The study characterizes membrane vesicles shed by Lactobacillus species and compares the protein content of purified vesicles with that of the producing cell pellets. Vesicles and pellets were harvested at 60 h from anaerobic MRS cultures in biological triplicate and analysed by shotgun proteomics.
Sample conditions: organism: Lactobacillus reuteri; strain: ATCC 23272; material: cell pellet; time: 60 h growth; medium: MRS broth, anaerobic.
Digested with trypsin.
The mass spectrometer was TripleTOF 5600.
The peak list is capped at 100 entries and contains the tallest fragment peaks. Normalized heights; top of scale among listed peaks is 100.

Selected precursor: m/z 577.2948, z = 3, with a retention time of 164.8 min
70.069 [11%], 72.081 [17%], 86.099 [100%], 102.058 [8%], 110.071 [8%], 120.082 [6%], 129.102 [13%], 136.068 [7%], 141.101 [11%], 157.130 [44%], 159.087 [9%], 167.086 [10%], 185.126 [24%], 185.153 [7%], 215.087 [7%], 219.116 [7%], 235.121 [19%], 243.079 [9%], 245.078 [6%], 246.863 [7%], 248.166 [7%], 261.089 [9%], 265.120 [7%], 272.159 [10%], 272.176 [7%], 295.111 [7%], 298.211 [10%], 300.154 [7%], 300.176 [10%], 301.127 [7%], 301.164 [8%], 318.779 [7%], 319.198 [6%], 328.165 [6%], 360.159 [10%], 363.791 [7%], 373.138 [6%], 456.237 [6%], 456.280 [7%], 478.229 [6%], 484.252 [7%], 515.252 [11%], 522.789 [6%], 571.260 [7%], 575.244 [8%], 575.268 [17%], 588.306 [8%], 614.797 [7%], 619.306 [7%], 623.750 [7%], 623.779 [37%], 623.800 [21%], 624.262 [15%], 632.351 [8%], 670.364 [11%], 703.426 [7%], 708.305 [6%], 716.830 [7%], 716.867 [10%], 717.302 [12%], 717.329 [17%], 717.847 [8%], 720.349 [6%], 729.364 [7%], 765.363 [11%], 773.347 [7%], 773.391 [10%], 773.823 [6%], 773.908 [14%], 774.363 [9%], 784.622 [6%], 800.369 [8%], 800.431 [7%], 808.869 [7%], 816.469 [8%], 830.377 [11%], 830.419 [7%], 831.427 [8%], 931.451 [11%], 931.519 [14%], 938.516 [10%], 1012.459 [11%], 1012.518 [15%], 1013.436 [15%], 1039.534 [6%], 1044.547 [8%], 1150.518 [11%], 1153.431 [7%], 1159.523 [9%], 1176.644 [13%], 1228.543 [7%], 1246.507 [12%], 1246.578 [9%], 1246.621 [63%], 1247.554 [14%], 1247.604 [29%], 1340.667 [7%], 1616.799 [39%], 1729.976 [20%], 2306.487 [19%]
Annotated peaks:
- 86.099: L/I immonium
- 110.071: H immonium
- 129.102: y1-H2O
- 157.130: a2
- 185.126: b2
- 248.166: y2
- 298.211: b3
- 301.164: y5-H2O 2+
- 319.198: y3
- 478.229: y11 3+
- 575.268: y9 2+
- 614.797: y10-H2O 2+
- 619.306: y5
- 623.800: y10 2+
- 708.305: y11-NH3 2+
- 716.830: y11 2+
- 720.349: y6
- 773.391: y12 2+
- 800.369: y13-NH3 2+
- 808.869: y13 2+
- 831.427: y7-H2O
- 1012.459: y8
- 1228.543: y10-H2O
- 1246.578: y10
- 1616.799: y13
Shortlist:
1. LALWPHYETYHATK 0.99
Modifications: none; Molecular formula: C83H116N20O21; Theoretical neutral mass: 1728.8624 Da; Precursor error: +0.1 ppm; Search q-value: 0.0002; Protein match: Aldehyde-alcohol dehydrogenase (Lreu_0321, A5VIB7); Location: 770-783; Species: Limosilactobacillus reuteri; Order not shown by the fragments: Y7-E8, Y10-H11, T13-K14